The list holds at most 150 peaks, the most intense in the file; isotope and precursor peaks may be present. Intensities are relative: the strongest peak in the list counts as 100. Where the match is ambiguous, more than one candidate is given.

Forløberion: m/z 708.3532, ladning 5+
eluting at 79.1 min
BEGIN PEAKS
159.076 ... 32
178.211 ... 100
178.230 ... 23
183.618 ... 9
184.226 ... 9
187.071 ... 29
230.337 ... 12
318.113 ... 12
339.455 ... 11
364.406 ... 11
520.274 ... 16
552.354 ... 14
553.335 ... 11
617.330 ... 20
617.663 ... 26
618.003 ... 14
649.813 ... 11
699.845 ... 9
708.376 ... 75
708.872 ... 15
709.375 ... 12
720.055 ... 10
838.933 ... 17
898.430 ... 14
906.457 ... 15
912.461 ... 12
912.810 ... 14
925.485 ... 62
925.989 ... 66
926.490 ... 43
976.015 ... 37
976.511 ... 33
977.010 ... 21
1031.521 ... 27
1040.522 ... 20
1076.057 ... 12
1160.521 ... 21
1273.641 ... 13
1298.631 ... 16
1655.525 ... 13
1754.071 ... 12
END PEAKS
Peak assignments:
* 520.274 = y5
* 1298.631 = y12
* 649.813 = y12 2+
* 925.485 = y16 2+
* 617.330 = y16 3+
* 976.015 = y17 2+
* 187.071 = b2
* 318.113 = b3
* 1040.522 = b27 3+
* 1031.521 = y18-NH3 2+
* 159.076 = a2
* 552.354 = internal PK[GG]IV
* 617.663 = y16 3+ isotope
* 618.003 = y16 3+ 2nd isotope
* 925.989 = y16 2+ isotope
* 926.490 = y16 2+ 2nd isotope
* 976.511 = y17 2+ isotope
* 977.010 = y17 2+ 2nd isotope
ID: GEMMDLQHGSLFLQTPK[GG]IVADKDYSVTANSK (60%) or another sequence or form (40%)
Observed mass: 3536.730 Da

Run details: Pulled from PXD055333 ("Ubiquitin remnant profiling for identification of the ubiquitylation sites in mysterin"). The specimen is from Homo sapiens. Peptides were produced with trypsin as the protease. These are HCD spectra acquired on Orbitrap Fusion Lumos.